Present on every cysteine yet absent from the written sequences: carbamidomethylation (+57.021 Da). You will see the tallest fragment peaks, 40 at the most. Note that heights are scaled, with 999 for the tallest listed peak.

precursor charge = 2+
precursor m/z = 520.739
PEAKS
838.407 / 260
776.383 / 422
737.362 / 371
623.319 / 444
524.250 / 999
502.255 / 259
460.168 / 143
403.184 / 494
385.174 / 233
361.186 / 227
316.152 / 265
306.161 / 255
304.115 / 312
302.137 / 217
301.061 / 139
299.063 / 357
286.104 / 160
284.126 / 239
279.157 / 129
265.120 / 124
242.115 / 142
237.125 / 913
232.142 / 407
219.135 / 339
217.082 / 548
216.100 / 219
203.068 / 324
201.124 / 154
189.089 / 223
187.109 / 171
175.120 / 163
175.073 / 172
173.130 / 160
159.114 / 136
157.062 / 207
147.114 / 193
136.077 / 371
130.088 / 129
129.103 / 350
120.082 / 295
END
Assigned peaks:
y1+	175.120
y2+	232.142
y3+	361.186
y4+	524.250
y5+	623.319
y6+	737.362
y7+	838.407
b2+	203.068
b3+	304.115
b3-H2O+	286.104
a2+	175.073
imm Y	136.077
Putative IDs:
* SDTNVYEGR (firm, 99%)
Measured neutral mass: 1039.463 Da

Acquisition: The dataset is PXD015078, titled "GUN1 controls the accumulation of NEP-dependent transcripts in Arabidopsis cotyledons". Species of origin: Arabidopsis thaliana. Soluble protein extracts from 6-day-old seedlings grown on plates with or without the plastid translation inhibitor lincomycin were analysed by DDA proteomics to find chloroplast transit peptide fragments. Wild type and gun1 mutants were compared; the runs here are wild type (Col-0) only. Conditions of this sample: strain: Col-0; genotype: wild type; material: seedlings (cotyledons); treatment: lincomycin; time: 6 days after sowing; extract: soluble protein fraction. The digesting enzyme was trypsin. For these measurements the instrument was Q Exactive.